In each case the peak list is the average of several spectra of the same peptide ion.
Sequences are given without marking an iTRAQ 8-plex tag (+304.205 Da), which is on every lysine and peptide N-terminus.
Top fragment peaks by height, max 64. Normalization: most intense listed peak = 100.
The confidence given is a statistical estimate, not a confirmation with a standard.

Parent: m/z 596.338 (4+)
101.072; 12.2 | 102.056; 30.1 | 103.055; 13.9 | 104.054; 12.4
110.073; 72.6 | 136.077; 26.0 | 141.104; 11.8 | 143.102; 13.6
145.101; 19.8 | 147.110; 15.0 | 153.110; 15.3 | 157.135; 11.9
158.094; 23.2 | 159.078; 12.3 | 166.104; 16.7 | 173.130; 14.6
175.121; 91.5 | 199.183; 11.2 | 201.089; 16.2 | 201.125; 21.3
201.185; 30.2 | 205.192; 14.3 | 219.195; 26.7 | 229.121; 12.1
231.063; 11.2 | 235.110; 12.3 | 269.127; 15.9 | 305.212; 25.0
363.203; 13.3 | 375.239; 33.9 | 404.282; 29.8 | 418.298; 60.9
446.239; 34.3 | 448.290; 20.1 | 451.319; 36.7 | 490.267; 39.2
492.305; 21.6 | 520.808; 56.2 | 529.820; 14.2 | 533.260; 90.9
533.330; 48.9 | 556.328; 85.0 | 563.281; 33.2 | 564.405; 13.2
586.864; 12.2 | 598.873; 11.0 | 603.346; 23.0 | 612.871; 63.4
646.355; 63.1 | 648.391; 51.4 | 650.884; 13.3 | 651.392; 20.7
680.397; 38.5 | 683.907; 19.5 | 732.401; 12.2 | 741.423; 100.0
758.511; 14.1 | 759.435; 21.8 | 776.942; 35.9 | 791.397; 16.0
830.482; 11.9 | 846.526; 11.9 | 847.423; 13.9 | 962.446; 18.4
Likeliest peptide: VLESLHGALAADAALLSAAER, 98%
Modified residues: only the fixed ones
Molecular formula: C97[13C]7H176N29[15N]O33
Calculated monoisotopic mass: 2381.3221 Da
Share of listed intensity explained: 50%
Bonds covered: 14 of 20
Protein match: Chaperone protein HscA (hscA, P0A6Z1)
Protein positions: 539-559
Residues whose order the peaks leave open: L2-L5, L16-S17, A18-E20
Interpreted peaks: 175.121 = y1 | 446.239 = y4 | 646.355 = y6 | 759.435 = y7 | 830.482 = y8 | 404.282 = b1 | 846.526 = b5 | 492.305 = b6++ | 520.808 = b7++ | 556.328 = b8++ | 612.871 = b9++ | 648.391 = b10++ | 683.907 = b11++ | 741.423 = b12++ | 776.942 = b13++ | 158.094 = y1-NH3 | 159.078 = internal-SA | 173.130 = internal-SL-CO | 201.089 = internal-AE | 201.125 = internal-SL | 102.056 = imm(E) | 110.073 = imm(H) | 305.212 = whole tag

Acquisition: Organism: Escherichia coli. Fragmentation mode: HCD.